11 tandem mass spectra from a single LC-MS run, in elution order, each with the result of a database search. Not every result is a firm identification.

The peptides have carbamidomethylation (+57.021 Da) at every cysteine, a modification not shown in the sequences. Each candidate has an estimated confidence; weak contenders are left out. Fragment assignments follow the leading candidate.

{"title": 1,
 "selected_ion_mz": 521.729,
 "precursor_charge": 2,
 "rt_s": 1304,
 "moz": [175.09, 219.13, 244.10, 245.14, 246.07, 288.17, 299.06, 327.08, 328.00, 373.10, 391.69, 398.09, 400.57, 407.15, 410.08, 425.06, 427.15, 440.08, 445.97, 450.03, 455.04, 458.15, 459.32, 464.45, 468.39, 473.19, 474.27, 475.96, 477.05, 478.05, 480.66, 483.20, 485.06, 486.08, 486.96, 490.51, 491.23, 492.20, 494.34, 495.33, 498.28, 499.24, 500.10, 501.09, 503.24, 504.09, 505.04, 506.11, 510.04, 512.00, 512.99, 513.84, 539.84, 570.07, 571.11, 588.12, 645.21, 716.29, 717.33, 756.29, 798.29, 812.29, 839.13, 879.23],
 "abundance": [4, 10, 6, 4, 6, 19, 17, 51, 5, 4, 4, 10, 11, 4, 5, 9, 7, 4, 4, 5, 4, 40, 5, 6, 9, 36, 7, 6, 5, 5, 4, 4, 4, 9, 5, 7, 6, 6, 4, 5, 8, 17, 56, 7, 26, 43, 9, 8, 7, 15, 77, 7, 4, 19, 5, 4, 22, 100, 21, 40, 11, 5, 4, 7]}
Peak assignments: 473.19 = y5 | 645.21 = y7 | 716.29 = y8 | 327.08 = b2 | 398.09 = b3 | 455.04 = b4 | 570.07 = b5 | 299.06 = a2 | 427.15 = a4 | 512.99 = precursor-H2O²⁺ | 474.27 = y5 isotope | 717.33 = y8 isotope
ID: YM(diox)AGDPTAGK (confidence 0.90)
Monoisotopic mass: 1041.4437 Da | Protein: PTS system glucose-specific EIICB component (ptsG, P69788)

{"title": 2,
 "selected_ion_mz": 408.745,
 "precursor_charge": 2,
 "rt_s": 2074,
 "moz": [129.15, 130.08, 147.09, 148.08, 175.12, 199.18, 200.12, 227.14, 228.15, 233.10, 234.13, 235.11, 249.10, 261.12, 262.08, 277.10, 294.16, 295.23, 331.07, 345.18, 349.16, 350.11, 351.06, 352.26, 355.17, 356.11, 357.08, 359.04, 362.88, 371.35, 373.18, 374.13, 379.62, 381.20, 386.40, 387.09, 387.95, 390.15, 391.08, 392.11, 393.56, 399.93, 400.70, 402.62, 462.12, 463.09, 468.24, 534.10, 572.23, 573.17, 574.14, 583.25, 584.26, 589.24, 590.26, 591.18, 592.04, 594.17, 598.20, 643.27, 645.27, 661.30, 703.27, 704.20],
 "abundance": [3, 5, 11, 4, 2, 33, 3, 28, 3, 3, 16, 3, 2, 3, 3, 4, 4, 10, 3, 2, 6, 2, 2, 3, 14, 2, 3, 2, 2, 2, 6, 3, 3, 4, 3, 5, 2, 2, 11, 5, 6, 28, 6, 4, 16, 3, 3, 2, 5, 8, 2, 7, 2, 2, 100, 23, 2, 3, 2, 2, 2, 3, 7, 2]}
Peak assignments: 147.09 = y1 | 234.13 = y2 | 349.16 = y3 | 462.12 = y4 | 590.26 = y5 | 703.27 = y6 | 227.14 = b2 | 355.17 = b3 | 468.24 = b4 | 583.25 = b5 | 129.15 = y1-H2O | 130.08 = y1-NH3 | 331.07 = y3-H2O | 572.23 = y5-H2O | 199.18 = a2 | 399.93 = precursor-H2O²⁺ | 350.11 = y3 isotope | 356.11 = b3 isotope | 463.09 = y4 isotope | 584.26 = b5 isotope | 591.18 = y5 isotope | 704.20 = y6 isotope
ID: IIQIN(deam)SK (confidence 0.99)
Monoisotopic mass: 815.4753 Da | Protein: Sorbitol-6-phosphate 2-dehydrogenase (srlD, P05707)

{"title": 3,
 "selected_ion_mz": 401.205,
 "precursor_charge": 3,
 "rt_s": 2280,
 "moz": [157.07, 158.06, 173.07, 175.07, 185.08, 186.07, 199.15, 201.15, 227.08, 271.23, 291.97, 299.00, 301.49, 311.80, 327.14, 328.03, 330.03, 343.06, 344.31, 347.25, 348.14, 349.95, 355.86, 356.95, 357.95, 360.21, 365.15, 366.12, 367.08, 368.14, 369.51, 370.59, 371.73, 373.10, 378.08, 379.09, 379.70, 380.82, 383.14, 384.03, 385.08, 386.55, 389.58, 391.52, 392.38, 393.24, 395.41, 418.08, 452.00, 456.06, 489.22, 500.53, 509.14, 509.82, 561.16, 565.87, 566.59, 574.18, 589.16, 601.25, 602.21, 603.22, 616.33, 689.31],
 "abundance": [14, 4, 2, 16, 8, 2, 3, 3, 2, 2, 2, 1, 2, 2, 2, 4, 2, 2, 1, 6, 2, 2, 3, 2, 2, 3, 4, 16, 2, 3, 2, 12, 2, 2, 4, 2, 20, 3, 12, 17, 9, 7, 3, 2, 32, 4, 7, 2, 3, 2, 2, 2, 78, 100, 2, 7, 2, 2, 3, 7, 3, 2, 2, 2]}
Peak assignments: 175.07 = y1 | 370.59 = y6²⁺ | 509.14 = y8²⁺ | 565.87 = y9²⁺ | 185.08 = b2 | 157.07 = a2 or y1-H2O
ID: AIDM(diox)HISNLR (confidence 0.90)
Monoisotopic mass: 1200.5921 Da | Protein: Transcriptional regulatory protein CpxR (cpxR, P0AE89)

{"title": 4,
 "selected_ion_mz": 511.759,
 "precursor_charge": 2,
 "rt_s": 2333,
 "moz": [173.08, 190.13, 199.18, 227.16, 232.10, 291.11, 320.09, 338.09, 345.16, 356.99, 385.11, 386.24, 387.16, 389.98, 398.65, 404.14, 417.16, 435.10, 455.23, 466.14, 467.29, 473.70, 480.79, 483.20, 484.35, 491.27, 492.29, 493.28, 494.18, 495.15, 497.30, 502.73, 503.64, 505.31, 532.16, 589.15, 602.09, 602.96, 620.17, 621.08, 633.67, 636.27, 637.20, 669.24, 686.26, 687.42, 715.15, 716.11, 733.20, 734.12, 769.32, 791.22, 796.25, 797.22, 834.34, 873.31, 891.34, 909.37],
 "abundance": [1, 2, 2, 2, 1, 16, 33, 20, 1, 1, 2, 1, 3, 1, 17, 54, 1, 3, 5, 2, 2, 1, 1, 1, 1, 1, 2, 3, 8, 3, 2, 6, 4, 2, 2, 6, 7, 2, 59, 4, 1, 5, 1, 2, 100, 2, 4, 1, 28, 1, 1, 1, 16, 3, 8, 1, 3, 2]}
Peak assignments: 636.27 = y5 | 796.25 = y6 | 398.65 = y6²⁺ | 455.23 = y7²⁺ | 387.16 = b3 | 891.34 = y7-H2O | 502.73 = precursor-H2O²⁺ | 637.20 = y5 isotope | 797.22 = y6 isotope
ID: ILCQM(diox)IGR (confidence 0.40)

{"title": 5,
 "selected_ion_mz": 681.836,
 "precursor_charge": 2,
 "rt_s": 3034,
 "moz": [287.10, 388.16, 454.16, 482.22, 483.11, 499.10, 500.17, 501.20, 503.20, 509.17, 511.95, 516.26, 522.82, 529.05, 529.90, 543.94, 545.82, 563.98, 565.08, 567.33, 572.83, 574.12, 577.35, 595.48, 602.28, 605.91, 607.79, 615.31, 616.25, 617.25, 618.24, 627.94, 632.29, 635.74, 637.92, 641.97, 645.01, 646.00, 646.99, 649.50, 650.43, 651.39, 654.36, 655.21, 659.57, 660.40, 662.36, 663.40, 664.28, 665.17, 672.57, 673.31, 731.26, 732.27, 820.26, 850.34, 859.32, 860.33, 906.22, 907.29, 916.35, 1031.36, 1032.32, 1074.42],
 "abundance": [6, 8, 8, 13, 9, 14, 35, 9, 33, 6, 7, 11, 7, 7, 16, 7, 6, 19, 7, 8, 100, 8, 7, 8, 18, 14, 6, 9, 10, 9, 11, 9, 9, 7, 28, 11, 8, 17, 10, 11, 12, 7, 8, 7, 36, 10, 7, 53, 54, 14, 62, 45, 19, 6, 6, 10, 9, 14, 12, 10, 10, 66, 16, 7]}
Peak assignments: 388.16 = y3 | 503.20 = y4 | 602.28 = y5 | 731.26 = y6 | 859.32 = y7 | 916.35 = y8 | 1031.36 = y9 | 516.26 = y9²⁺ | 572.83 = y10²⁺ | 632.29 = b6 | 860.33 = b8 | 1074.42 = b10 | 672.57 = precursor-H2O²⁺ | 732.27 = y6 isotope | 1032.32 = y9 isotope
ID: AFIN(deam)GQEVDVNR (confidence 0.99)
Monoisotopic mass: 1361.6575 Da | Protein: Probable L,D-transpeptidase ErfK/SrfK (erfK, P39176)

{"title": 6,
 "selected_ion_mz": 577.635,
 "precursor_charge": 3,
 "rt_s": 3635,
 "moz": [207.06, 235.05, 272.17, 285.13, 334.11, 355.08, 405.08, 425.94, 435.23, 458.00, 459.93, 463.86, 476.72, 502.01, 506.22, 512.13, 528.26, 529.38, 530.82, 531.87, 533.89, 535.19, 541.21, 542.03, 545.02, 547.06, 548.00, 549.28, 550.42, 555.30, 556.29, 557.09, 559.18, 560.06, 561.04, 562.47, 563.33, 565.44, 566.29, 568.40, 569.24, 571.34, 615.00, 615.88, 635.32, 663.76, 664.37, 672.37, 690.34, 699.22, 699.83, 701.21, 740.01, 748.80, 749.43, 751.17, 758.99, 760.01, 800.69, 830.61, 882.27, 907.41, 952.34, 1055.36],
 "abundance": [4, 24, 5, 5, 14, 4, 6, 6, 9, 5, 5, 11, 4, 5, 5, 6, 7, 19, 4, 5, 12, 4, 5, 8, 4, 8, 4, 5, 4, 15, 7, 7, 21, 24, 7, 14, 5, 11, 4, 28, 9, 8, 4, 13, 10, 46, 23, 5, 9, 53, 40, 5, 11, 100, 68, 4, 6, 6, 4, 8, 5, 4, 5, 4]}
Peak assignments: 528.26 = y9²⁺ | 635.32 = y11²⁺ | 663.76 = y12²⁺ | 699.22 = y13²⁺ | 748.80 = y14²⁺ | 830.61 = y15²⁺ | 235.05 = b2 | 334.11 = b3 | 405.08 = b4 | 690.34 = y13-H2O²⁺ | 740.01 = y14-H2O²⁺ | 560.06 = b11-H2O²⁺ | 207.06 = a2
ID: AM(diox)VAGTLANFQHPTLK (confidence 0.90)
Monoisotopic mass: 1729.8821 Da | Protein: Iron-sulfur cluster carrier protein (mrp, P0AF08)

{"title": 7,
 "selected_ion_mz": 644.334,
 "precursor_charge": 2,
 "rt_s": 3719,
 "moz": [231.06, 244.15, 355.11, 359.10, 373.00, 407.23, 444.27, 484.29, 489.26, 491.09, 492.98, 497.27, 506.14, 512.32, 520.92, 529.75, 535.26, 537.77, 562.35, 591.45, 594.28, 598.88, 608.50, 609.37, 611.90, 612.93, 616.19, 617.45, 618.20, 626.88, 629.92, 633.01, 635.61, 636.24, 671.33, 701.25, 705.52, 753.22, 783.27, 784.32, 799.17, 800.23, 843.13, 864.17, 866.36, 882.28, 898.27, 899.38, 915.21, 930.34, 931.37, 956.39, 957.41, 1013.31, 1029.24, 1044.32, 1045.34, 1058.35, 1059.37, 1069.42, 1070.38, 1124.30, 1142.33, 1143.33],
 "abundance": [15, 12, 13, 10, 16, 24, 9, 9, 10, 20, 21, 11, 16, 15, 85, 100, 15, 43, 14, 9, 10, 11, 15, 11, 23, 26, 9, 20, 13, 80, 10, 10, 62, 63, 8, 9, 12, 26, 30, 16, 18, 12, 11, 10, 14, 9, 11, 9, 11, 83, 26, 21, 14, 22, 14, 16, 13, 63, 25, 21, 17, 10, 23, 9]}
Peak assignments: 244.15 = y2 | 373.00 = y3 | 444.27 = y4 | 671.33 = y6 | 956.39 = y9 | 1069.42 = y10 | 535.26 = y10²⁺ | 915.21 = b9 | 1044.32 = b10 | 355.11 = y3-H2O | 898.27 = b9-NH3 | 635.61 = precursor-H2O²⁺ | 636.24 = precursor-NH3²⁺ | 957.41 = y9 isotope | 1045.34 = b10 isotope | 1070.38 = y10 isotope
ID: AM(ox)LGDLNIAEPK (confidence 0.99)
Monoisotopic mass: 1286.6540 Da | Protein: Acetyl-coenzyme A carboxylase carboxyl transferase subunit beta (accD, P0A9Q6)

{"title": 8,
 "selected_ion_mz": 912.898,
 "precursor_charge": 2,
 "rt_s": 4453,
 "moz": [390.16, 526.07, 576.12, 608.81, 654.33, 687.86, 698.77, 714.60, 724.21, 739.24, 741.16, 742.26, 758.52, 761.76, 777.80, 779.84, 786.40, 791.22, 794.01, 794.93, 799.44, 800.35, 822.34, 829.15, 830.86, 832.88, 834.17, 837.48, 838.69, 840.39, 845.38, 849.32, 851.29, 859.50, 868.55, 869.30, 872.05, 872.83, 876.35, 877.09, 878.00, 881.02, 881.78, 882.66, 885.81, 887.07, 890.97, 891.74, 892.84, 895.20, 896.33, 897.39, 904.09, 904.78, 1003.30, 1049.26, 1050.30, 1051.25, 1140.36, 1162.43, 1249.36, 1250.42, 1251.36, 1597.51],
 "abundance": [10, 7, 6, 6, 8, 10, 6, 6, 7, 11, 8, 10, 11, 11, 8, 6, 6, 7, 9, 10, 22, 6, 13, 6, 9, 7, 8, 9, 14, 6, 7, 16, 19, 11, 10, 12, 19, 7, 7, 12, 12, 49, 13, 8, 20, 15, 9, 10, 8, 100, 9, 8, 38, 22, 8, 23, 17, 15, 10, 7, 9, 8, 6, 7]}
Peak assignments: 390.16 = y4 | 739.24 = y7 | 1049.26 = y9 | 1162.43 = y10 | 1597.51 = y14 | 799.44 = y14²⁺ | 849.32 = y15²⁺ | 869.30 = y8-NH3 | 758.52 = b7-H2O | 1249.36 = y11 or b10 | 904.09 = precursor-H2O²⁺ | 1050.30 = y9 isotope
ID: QVSFNSIYM(ox)M(diox)ADSGAR (confidence 0.90)
Monoisotopic mass: 1823.7818 Da | Protein: DNA-directed RNA polymerase subunit beta' (rpoC, P0A8T8)

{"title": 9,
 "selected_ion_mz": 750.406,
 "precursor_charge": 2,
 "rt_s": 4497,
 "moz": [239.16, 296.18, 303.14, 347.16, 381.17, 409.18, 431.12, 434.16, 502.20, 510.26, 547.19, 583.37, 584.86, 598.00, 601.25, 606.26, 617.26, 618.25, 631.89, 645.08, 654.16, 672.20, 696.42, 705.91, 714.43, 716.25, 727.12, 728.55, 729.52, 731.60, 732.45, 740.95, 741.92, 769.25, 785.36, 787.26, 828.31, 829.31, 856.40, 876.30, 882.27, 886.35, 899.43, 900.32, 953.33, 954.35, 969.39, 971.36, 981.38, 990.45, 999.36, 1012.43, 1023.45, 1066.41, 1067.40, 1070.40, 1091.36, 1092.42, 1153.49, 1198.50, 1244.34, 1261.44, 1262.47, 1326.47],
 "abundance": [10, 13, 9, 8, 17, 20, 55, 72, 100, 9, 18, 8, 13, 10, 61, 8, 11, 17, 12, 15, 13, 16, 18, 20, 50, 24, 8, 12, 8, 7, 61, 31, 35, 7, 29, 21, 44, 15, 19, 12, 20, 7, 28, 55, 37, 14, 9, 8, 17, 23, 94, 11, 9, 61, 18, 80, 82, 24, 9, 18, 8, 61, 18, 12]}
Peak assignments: 347.16 = y3 | 434.16 = y4 | 547.19 = y5 | 618.25 = y6 | 876.30 = y8 | 990.45 = y9 | 1091.36 = y10 | 1261.44 = y12 | 239.16 = b2 | 296.18 = b3 | 409.18 = b4 | 510.26 = b5 | 882.27 = b8 | 953.33 = b9 | 1066.41 = b10 | 1153.49 = b11 | 1244.34 = y12-NH3 | 606.26 = b6-H2O | 381.17 = a4 | 740.95 = precursor-H2O²⁺ | 954.35 = b9 isotope | 1067.40 = b10 isotope | 1092.42 = y10 isotope | 1262.47 = y12 isotope
ID: (+26)-VIGITNEEAISTAR (confidence 0.90)
Monoisotopic mass: 1498.7991 Da | Protein: Cysteine synthase A (cysK, P0ABK6)

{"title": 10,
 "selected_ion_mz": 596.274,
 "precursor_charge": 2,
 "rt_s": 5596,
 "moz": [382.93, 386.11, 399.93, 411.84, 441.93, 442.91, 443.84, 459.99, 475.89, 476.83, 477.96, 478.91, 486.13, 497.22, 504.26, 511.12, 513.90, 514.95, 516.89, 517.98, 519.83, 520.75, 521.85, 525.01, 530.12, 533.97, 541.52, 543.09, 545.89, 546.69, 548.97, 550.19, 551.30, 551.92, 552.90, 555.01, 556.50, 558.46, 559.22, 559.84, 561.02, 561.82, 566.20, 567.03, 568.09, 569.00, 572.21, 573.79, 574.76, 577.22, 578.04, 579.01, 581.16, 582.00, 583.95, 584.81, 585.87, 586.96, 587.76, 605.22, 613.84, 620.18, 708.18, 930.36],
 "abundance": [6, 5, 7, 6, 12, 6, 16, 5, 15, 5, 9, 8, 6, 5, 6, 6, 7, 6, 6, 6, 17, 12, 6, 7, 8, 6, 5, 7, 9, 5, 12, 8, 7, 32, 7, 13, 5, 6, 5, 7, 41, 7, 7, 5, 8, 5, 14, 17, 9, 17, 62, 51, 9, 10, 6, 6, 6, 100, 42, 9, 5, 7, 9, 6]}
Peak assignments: 930.36 = y8-H2O | 586.96 = precursor-H2O²⁺
ID: ELDMDPDSLR picked at isotope +1 (confidence 0.30)

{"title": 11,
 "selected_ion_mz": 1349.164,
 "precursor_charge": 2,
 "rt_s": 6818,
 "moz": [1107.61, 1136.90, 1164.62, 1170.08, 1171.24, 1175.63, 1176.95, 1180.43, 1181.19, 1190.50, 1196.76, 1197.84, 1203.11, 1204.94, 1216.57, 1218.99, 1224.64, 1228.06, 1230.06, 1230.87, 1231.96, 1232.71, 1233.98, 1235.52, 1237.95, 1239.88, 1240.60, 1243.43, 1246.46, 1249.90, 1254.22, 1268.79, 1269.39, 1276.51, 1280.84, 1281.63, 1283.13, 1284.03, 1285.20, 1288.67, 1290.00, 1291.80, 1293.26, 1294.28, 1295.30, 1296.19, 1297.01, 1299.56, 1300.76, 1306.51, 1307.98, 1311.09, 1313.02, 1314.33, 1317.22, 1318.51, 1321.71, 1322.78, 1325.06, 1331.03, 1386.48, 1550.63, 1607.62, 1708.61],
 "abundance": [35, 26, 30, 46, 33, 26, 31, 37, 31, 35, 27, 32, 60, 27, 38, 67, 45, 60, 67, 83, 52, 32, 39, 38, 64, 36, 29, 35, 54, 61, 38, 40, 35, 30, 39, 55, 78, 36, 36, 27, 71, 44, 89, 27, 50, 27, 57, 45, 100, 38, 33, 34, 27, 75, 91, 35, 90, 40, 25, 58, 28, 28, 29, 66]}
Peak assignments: 1180.43 = y10 | 1550.63 = y14 | 1607.62 = y15 | 1708.61 = y16 | 1175.63 = y22²⁺ | 1288.67 = b13-NH3
ID: AM(diox)LQDIATLTGGTVISEEIGM(ox)ELEK (confidence 0.35)

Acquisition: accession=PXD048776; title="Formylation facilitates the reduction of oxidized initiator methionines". Sample species: Escherichia coli. Recorded for this sample: method: C18 nanoLC, Orbitrap Fusion Lumos, positive mode, DDA CID. For digestion, trypsin was used. Fragmentation = CID. Fragment m/z values are accurate only to about 0.5.